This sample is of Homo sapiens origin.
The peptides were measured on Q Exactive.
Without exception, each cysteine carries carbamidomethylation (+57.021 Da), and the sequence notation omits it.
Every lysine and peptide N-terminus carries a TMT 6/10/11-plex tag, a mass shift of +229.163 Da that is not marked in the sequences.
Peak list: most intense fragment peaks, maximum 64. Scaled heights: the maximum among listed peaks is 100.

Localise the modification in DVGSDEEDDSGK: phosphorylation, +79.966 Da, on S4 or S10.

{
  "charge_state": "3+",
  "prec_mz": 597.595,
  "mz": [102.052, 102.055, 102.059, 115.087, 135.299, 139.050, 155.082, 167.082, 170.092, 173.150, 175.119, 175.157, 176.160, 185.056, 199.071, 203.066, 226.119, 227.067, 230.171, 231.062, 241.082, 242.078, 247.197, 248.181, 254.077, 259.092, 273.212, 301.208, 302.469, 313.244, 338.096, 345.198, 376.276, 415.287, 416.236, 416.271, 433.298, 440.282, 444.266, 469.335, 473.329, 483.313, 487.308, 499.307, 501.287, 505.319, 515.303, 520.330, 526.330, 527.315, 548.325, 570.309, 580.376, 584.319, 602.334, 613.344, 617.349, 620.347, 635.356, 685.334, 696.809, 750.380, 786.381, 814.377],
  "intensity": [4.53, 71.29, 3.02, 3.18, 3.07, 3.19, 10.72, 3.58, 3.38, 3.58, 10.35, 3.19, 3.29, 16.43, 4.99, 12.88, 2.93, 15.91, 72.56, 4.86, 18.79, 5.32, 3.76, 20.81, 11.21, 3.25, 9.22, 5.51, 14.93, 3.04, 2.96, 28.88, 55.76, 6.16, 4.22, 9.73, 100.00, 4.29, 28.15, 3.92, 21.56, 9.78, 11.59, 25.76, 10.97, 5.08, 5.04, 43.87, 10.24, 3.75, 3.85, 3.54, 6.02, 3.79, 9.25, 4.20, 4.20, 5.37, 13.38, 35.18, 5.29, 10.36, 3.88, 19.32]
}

Site: S4. Peptide: DVGS[+79.9663]DEEDDSGK. The evidence from y3+ at 520.330, y4+ at 635.356 and y5+ at 750.380 fits S4 and not S10.

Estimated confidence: 99%
Annotation:
imm(E) 102.055
internal DS-H2O 185.056
internal DS 203.066
cleaved tag 230.171
internal DD 231.062
internal EE-H2O 241.082
internal EE 259.092
b1+ 345.198
y1+ 376.276
y2-H2O+ 415.287
a2+ 416.271
y2+ 433.298
b2+ 444.266
b3+ 501.287
y3+ 520.330
b4-H3PO4+ 570.309
y4-H2O+ 617.349
y4+ 635.356
b5-H3PO4+ 685.334
y5+ 750.380
b6-H3PO4+ 814.377